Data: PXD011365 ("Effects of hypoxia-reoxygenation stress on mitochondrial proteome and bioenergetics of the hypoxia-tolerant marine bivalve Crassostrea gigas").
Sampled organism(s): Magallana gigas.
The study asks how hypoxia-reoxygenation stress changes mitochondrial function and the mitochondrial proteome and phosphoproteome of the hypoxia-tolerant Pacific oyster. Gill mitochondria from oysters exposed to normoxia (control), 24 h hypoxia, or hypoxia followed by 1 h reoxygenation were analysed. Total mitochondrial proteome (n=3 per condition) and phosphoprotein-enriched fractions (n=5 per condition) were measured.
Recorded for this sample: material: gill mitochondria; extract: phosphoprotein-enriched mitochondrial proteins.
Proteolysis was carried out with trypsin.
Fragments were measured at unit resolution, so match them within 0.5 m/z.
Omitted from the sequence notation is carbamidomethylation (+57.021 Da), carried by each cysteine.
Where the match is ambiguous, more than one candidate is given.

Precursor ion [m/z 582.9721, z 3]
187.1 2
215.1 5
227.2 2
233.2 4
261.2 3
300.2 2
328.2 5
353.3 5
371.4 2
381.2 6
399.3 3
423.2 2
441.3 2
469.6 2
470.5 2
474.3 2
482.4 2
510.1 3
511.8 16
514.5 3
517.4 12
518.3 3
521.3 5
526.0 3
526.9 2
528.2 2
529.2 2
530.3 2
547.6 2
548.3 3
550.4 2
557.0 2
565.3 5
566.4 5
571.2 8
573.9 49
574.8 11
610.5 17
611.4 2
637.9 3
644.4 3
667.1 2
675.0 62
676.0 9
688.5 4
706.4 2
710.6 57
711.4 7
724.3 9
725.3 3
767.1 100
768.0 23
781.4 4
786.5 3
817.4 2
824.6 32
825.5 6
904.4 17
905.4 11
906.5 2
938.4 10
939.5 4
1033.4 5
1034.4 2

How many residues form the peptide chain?
It contains 15 residues.

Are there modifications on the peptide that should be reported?
No, none to report.

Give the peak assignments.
{"y10^2+": 610.5, "y11^2+ +E": 675.0, "y12^2+ +A": 710.6, "y13^2+ +L": 767.1, "y13^3+": 511.8, "y14^2+ +D": 824.6, "b2 +VD": 215.1, "b3 +L": 328.2, "b5 +AE": 528.2, "y6-H2O": 724.3, "b4-H2O": 381.2, "a2": 187.1}

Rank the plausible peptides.
VDLAESNLYNPDRIK
Match probability: 99%

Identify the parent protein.
Dynamin-like GTPase OPA1, mitochondrial (CGI_10012557, K1QAA1), residues 501 to 515; the same sequence is also encoded elsewhere (other genes: 2).

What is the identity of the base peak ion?
Identity of m/z 767.1: y13^2+ - the last 13 residues (LAESNLYNPDRIK), charge 2+.

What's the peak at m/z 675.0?
The signal at m/z 675.0 corresponds to y11^2+, namely the last 11 residues (ESNLYNPDRIK), charge 2+.